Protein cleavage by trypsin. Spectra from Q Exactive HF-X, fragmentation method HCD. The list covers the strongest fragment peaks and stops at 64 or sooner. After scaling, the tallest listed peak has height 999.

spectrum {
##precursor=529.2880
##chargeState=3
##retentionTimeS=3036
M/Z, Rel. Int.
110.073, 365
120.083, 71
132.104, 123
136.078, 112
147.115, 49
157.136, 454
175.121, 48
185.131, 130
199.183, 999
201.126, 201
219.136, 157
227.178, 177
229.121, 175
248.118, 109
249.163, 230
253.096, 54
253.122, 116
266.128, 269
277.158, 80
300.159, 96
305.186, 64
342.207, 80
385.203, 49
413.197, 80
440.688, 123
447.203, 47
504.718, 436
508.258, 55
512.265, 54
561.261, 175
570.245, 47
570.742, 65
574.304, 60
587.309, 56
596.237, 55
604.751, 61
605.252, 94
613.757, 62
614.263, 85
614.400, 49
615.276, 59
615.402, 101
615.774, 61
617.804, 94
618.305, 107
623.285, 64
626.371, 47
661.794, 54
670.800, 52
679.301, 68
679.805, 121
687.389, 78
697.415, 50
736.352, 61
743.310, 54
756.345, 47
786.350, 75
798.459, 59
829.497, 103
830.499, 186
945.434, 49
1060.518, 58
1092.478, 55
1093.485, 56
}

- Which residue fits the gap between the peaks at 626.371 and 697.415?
  Gap of 71.044 observed, consistent with residue mass 71.037 for alanine (A).

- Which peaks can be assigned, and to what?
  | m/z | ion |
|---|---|
| 110.073 | imm(H) |
| 147.115 | y1 |
| 157.136 | a2 |
| 185.131 | b2 |
| 201.126 | y2-NH3 |
| 300.159 | b3 |
| 305.186 | y3 |
| 342.207 | internal IDL |
| 587.309 | y11++ |
| 626.371 | y6 |
| 697.415 | y7 |
| 798.459 | y8 |
| 1060.518 | y10 |

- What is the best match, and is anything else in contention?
  AIDLLDM[Oxidation]TAAHLSAK
Estimated confidence: 99%
Likely interfering peptide: RGTASTILYDAFDR [z=3] - y1 175.121, y4 508.258, b6 574.304, y5 623.285, b7 687.389, y6 786.350